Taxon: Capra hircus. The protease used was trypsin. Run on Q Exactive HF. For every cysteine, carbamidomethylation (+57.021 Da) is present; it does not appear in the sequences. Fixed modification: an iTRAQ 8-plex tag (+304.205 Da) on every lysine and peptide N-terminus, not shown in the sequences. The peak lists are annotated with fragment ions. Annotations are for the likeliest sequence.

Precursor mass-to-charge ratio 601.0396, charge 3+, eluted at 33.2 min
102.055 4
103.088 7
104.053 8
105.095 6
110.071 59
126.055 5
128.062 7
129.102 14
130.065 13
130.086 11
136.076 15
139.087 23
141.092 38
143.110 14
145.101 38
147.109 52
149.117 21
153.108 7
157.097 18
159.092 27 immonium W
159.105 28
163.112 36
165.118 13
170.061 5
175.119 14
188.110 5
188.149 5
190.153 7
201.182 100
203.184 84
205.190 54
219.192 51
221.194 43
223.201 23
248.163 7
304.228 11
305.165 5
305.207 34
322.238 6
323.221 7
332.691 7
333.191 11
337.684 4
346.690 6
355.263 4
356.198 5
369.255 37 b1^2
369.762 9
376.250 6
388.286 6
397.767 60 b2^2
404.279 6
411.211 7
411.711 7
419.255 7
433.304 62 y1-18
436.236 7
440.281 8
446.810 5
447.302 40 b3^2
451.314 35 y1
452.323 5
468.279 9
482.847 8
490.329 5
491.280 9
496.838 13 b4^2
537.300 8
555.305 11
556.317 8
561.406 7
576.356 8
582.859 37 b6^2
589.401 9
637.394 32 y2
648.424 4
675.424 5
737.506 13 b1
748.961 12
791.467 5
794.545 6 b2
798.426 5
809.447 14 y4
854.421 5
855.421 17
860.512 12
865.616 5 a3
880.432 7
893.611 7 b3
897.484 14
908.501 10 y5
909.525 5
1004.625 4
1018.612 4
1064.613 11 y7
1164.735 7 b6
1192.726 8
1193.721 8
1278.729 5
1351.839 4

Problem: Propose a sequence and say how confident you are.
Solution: KGVVGDWK 98%